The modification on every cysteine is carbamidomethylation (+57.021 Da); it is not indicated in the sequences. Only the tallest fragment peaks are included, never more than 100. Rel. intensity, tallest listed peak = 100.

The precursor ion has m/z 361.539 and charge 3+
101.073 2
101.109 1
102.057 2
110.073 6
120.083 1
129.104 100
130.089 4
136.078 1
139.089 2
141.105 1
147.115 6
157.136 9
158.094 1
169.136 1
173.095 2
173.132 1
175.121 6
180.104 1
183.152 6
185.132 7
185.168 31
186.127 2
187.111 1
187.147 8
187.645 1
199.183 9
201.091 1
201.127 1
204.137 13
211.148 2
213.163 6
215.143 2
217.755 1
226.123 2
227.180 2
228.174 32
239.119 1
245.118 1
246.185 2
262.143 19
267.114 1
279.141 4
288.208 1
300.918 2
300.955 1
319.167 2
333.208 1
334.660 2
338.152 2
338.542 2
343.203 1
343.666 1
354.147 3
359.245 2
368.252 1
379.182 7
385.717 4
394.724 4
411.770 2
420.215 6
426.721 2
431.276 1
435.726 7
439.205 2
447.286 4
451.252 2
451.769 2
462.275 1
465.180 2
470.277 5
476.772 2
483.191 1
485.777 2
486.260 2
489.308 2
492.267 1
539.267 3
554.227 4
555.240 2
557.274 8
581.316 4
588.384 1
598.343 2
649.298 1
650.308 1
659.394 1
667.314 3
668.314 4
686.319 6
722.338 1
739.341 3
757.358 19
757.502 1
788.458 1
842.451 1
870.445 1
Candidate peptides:
1) VIIAEHTDGK	confident
Formula: C47H79N13O16; Calculated monoisotopic mass: 1081.5768 Da; Backbone bonds with an ion: 9 of 9; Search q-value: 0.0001; Order taken from the database: none
Interpreted peaks: 101.11 -> imm K | 102.06 -> imm E | 110.07 -> imm H | 129.10 -> y1-H2O | 130.09 -> y1-NH3 | 147.12 -> y1 | 185.17 -> a2 | 186.13 -> y2-H2O | 187.11 -> y2-NH3 | 204.14 -> y2 | 213.16 -> b2 | 279.14 -> y5 2+ | 319.17 -> y3 | 334.66 -> y6-H2O 2+ | 338.15 -> AEH internal | 343.67 -> y6 2+ | 354.15 -> HTD internal | 379.18 -> y7 2+ | 420.22 -> y4 | 426.72 -> y8-H2O 2+ | 435.73 -> y8 2+ | 483.19 -> EHTD internal | 492.27 -> y9 2+ | 539.27 -> y5-H2O | 557.27 -> y5 | 668.31 -> y6-H2O | 686.32 -> y6 | 739.34 -> y7-H2O | 757.36 -> y7 | 870.45 -> y8

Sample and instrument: Proteins were proteolysed with trypsin. Mass spectrometer: Q Exactive HF-X. Fragmentation method: HCD.